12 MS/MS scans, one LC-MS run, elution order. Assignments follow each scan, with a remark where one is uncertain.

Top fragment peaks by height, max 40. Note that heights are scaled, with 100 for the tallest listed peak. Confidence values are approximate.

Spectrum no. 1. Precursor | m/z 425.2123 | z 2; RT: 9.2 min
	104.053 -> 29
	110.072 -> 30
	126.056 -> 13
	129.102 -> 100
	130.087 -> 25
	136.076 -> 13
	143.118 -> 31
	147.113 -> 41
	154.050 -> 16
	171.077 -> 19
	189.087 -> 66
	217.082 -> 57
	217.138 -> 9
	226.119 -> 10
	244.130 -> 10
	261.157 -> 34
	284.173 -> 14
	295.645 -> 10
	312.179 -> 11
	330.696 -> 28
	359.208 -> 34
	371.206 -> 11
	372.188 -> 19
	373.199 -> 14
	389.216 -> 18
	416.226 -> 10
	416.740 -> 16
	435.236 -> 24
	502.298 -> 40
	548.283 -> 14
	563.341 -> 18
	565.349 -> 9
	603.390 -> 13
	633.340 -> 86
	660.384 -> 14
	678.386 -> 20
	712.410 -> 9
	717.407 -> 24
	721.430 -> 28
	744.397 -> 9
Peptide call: SEMLQNK
Chance of being right: 90%
Alternatives: n/a
Matched peaks: 104.053 immonium M, 129.102 y1-H2O, 130.087 y1-NH3, 147.113 y1, 189.087 a2, 217.082 b2, 244.130 y2-NH3, 261.157 y2, 371.206 y3-H2O, 372.188 y3-NH3, 389.216 y3, 502.298 y4, 633.340 y5

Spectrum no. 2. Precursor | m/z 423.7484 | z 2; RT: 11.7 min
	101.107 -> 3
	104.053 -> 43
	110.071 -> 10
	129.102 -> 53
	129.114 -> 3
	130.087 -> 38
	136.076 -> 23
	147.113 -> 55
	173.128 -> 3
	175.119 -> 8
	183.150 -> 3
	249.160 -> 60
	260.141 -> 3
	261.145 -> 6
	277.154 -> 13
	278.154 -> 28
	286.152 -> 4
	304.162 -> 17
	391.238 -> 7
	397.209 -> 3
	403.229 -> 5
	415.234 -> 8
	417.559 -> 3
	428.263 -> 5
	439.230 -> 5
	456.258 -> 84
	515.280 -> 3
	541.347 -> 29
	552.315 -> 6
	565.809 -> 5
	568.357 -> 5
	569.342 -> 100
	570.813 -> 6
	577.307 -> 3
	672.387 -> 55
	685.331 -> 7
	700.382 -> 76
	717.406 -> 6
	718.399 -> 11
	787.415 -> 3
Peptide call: RIGEIMK
Chance of being right: 70%
Alternatives: anything else (prob. 30%)
Matched peaks: 101.107 immonium K, 104.053 immonium M, 129.102 y1-H2O, 129.114 a1, 130.087 y1-NH3, 147.113 y1, 260.141 y2-H2O, 278.154 y2, 391.238 y3, 415.234 precursor-NH3(2+), 428.263 a4, 439.230 b4-NH3, 456.258 b4, 541.347 a5, 552.315 b5-NH3, 569.342 b5, 577.307 y5, 672.387 a6, 700.382 b6

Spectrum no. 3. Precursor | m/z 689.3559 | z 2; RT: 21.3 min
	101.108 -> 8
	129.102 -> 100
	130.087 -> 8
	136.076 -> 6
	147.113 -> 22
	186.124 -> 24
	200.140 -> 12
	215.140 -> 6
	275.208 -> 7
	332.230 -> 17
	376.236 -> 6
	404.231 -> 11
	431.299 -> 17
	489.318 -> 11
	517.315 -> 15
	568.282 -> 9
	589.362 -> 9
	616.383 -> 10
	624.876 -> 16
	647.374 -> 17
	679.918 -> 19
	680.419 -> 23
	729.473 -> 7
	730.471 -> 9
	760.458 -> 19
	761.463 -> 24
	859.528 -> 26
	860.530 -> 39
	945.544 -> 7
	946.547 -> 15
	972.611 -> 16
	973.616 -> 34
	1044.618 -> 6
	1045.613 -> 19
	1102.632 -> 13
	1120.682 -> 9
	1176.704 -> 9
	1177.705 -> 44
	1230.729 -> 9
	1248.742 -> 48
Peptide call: AYNQENDILVAK
Chance of being right: 60%
Alternatives: anything else (prob. 40%)
Matched peaks: 101.108 immonium K, 129.102 y1-H2O, 130.087 y1-NH3, 136.076 immonium Y, 147.113 y1
Probably co-isolated: KAGFIVLSEVGKK [z=2] - 200.140 b2, 275.208 y2, 332.230 y3, 404.231 b4, 431.299 y4, 517.315 b5, 616.383 b6, 647.374 y6, 760.458 y7, 859.528 y8, 945.544 b9, 972.611 y9, 1176.704 y11

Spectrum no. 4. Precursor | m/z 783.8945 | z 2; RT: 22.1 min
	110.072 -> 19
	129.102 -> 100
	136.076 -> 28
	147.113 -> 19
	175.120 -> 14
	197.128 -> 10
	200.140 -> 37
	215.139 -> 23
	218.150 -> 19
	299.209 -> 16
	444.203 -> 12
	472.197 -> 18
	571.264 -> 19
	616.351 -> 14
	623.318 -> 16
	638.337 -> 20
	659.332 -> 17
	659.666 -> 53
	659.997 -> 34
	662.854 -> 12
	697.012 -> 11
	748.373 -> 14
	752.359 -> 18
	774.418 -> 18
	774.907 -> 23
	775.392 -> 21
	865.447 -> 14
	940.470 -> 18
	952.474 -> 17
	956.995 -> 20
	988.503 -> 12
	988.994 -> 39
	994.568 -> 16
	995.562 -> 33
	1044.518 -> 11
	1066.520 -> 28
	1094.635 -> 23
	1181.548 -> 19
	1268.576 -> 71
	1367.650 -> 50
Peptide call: KAVESTENTM[Oxidation]EIAK
Chance of being right: 50%
Alternatives: anything else (prob. 50%)
Matched peaks: 129.102 y1-H2O, 147.113 y1, 200.140 b2, 218.150 y2, 299.209 b3, 988.503 y9-CH4SO, 1268.576 y11, 1367.650 y12

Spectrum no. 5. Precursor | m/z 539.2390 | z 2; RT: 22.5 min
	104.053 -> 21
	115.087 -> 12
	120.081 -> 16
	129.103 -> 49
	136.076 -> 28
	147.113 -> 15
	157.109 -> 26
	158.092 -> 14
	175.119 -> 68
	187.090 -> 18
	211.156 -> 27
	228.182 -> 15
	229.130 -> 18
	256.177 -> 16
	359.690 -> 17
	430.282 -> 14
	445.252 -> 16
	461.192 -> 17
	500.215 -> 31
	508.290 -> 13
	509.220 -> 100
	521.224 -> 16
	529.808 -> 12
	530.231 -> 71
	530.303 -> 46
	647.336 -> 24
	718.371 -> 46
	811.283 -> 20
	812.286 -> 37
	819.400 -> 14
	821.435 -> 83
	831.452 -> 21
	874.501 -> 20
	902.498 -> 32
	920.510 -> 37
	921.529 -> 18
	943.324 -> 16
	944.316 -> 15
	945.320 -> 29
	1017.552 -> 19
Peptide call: not identified

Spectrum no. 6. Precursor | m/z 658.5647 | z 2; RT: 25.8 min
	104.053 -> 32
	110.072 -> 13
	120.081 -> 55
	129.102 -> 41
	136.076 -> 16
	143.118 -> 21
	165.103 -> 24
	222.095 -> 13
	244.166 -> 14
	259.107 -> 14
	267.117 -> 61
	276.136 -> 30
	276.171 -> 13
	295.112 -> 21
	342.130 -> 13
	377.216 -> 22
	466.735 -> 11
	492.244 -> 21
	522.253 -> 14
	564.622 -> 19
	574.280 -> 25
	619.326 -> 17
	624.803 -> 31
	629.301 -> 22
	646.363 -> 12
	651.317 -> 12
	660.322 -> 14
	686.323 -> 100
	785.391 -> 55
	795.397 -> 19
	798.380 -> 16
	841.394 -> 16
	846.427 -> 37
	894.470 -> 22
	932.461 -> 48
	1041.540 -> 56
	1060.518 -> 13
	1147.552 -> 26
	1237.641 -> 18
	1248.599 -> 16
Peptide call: no peptide assigned
Seems to contain ions of: MYFKVDGVSGNNATSQFVGHDTTR [z=4] - 295.112 b2, 377.216 y3, 492.244 y4, 629.301 y5, 686.323 y6, 785.391 y7, 841.394 b7, 932.461 y8, 1060.518 y9, 1147.552 y10, 1248.599 y11

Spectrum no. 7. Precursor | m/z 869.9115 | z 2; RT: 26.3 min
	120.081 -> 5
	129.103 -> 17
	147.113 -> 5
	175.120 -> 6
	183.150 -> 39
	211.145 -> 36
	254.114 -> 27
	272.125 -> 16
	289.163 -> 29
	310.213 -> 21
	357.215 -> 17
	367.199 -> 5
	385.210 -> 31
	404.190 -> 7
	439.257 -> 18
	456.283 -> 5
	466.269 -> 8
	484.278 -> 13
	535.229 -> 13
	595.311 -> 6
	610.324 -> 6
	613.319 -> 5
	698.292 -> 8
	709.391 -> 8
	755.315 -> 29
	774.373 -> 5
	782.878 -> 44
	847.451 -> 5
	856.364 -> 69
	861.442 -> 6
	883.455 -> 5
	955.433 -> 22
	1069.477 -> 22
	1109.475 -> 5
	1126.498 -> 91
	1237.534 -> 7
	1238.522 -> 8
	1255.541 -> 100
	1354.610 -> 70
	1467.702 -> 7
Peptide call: no peptide assigned

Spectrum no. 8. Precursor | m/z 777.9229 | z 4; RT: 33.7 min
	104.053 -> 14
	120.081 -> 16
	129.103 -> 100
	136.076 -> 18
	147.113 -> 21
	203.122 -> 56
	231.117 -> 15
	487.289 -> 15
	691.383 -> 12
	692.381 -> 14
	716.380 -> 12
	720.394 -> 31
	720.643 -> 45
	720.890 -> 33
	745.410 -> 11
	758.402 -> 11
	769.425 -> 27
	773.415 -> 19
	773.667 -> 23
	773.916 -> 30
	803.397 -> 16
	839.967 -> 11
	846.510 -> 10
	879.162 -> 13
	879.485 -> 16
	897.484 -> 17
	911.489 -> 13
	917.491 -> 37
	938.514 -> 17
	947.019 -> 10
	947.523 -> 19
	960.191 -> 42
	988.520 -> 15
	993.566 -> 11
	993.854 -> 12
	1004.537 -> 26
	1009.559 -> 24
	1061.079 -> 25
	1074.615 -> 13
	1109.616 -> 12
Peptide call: no peptide assigned

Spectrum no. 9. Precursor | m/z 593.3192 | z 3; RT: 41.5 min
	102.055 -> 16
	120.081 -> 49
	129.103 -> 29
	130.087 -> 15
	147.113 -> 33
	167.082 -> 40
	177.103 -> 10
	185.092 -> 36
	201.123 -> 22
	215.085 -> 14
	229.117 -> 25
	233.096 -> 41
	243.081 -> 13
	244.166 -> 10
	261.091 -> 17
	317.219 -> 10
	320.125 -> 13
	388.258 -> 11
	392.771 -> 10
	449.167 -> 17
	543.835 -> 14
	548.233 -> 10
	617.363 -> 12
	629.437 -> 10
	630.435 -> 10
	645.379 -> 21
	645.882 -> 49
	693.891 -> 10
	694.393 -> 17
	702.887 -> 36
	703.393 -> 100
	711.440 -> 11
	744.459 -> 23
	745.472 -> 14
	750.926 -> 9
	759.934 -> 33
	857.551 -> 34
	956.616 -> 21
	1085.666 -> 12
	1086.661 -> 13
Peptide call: unknown

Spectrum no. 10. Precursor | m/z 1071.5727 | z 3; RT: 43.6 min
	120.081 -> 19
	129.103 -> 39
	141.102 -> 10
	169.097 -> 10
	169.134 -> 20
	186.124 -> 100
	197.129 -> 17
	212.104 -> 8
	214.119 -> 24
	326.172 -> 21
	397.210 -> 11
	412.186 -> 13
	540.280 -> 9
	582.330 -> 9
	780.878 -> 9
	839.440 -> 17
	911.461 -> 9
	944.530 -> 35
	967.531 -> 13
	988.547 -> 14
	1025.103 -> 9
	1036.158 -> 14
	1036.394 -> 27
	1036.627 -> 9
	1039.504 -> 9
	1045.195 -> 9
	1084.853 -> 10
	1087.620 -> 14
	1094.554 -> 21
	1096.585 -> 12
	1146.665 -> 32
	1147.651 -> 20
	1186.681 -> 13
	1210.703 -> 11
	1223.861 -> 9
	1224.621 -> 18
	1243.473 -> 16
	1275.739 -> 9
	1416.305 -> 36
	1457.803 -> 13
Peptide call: no reliable match

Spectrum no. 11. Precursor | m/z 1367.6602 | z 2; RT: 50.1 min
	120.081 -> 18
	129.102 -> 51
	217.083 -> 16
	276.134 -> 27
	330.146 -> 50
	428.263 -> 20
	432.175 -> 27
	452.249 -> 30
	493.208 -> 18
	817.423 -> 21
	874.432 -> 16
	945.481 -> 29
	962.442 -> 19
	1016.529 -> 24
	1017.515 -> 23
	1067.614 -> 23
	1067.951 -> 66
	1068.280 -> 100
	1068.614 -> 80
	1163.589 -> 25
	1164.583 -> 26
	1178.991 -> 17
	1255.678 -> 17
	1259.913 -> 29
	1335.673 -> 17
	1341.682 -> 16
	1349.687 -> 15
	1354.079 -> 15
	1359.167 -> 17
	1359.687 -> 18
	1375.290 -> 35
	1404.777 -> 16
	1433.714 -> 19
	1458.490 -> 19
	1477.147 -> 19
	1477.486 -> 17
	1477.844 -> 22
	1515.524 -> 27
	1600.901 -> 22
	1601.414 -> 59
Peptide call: no peptide assigned

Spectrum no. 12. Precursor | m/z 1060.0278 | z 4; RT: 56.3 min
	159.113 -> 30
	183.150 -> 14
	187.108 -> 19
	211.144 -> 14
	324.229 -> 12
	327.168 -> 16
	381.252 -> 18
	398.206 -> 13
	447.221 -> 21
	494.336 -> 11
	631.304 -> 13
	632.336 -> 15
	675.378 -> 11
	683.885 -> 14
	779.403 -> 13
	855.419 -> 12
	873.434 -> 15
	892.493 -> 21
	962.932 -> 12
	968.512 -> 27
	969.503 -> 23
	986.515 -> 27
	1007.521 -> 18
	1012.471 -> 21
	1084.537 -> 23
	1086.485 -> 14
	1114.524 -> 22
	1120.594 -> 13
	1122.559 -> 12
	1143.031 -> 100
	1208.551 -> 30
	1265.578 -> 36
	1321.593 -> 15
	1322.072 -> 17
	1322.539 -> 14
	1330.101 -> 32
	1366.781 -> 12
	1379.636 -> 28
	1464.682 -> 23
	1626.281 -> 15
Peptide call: no peptide assigned

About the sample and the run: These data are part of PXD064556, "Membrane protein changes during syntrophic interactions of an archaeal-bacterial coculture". The study's record names Nitratidesulfovibrio vulgaris str. Hildenborough and Methanococcus maripaludis S2. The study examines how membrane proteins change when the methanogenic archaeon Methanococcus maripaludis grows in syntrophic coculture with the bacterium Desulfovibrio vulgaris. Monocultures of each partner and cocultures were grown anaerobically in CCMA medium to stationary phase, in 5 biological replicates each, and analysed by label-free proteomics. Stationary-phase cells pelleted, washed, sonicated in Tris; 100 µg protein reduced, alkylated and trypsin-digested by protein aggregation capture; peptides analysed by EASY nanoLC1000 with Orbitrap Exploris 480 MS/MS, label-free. Conditions of this sample: treatment: monoculture; material: whole cells; medium: CCMA medium, anaerobic, 37 °C; time: stationary phase. Digest: trypsin. Fragmentation was carried out by HCD, with Orbitrap Exploris 480 as the instrument.